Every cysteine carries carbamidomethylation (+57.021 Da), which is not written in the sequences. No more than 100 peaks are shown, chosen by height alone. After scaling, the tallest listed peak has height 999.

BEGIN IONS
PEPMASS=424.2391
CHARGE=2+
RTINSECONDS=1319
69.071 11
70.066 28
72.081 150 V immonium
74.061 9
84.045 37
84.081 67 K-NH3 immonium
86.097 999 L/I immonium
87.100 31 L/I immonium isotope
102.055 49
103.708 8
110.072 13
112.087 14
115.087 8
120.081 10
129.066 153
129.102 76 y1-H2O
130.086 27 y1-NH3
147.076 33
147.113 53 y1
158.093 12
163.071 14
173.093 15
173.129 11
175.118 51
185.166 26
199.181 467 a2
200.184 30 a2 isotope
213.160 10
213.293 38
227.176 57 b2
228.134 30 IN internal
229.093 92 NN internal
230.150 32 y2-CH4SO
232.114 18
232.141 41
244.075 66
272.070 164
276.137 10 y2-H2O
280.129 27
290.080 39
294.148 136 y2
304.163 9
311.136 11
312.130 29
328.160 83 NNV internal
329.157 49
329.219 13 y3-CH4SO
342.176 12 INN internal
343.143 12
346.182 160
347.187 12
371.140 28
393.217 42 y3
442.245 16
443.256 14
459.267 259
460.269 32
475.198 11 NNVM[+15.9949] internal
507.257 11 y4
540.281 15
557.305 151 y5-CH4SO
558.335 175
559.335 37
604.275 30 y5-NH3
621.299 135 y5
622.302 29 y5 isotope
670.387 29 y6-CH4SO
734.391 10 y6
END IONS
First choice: LINNVM[+15.9949]K
Probability correct: 99%
PTMs: oxidation on M6
Molecular formula: C36H66N10O11S
Calculated monoisotopic mass: 846.4633 Da
Precursor mass error: +0.4 ppm
Source protein: Uncharacterized protein (DPMN_105039, A0A9D4K225)
Residues: 66-72
Observed mass: 846.464 Da
Order not shown by the fragments: none

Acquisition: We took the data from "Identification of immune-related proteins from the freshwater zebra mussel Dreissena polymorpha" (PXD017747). The origin of the sample is Dreissena polymorpha. Digested with trypsin. Mass spectrometer used: Q Exactive HF.